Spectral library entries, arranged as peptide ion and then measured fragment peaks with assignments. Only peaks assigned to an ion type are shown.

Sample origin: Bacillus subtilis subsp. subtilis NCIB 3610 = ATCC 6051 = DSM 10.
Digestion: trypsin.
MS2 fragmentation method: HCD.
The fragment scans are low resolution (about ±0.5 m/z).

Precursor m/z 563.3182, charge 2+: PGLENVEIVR
BEGIN PEAKS
(240.17,9%) a3
(257.16,9%) y2-NH3
(268.18,32%) b3
(274.19,17%) y2
(369.23,13%) y3-H2O or a4
(387.20,21%) y3
(397.23,33%) b4
(398.24,7%) b4 isotope
(486.26,29%) y8^2+
(494.11,13%) b5-NH3
(511.19,7%) b5
(516.21,46%) y4
(517.14,11%) y4 isotope
(554.37,16%) precursor-H2O^2+
(610.33,7%) b6
(615.34,26%) y5
(616.36,8%) y5 isotope
(712.38,8%) y6-NH3
(729.38,71%) y6
(730.41,16%) y6 isotope
(739.29,7%) b7
(840.33,7%) y7-H2O
(858.38,68%) y7
(859.47,19%) y7 isotope
(971.48,35%) y8
(972.53,11%) y8 isotope
(1028.55,100%) y9
(1029.65,38%) y9 isotope
END PEAKS
Assignment confidence: confident, 99%

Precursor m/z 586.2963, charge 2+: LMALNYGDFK
BEGIN PEAKS
(217.20,100%) a2
(245.18,51%) b2
(276.20,4%) y2-H2O
(294.22,31%) y2
(316.15,28%) b3
(391.18,2%) y3-H2O
(401.19,3%) a4
(409.16,7%) y3
(410.17,2%) y3 isotope
(448.19,2%) y4-H2O
(466.18,22%) y4
(467.18,4%) y4 isotope
(529.83,2%) y9^2+
(611.23,2%) y5-H2O
(629.22,24%) y5
(630.28,7%) y5 isotope
(726.21,7%) y6-NH3
(727.20,2%) y6-NH3 isotope
(743.28,40%) y6
(744.32,11%) y6 isotope
(856.34,29%) y7
(857.34,11%) y7 isotope
(910.31,4%) y8-NH3
(927.34,96%) y8
(928.42,43%) y8 isotope
(1058.44,22%) y9
(1059.56,10%) y9 isotope
END PEAKS
Assignment confidence: confident, 99%

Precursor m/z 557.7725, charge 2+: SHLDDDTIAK
BEGIN PEAKS
(201.15,6%) y2-NH3
(207.13,7%) b2-H2O
(218.19,32%) y2
(225.12,100%) b2
(314.15,3%) y3-NH3
(320.18,5%) b3-H2O
(331.25,8%) y3
(338.18,19%) b3
(432.23,11%) y4
(453.15,5%) b4
(514.42,24%) y9^2+
(547.24,5%) y5
(568.16,6%) b5
(662.27,6%) y6
(665.12,3%) b6-H2O
(683.15,11%) b6
(766.14,17%) b7-H2O
(767.29,5%) b7-H2O isotope
(777.26,19%) y7
(778.28,5%) y7 isotope
(784.19,16%) b7
(785.24,5%) b7 isotope
(879.23,5%) b8-H2O
(890.38,40%) y8
(891.48,12%) y8 isotope
(897.29,4%) b8
(968.45,3%) b9
END PEAKS
Assignment confidence: confident, 99%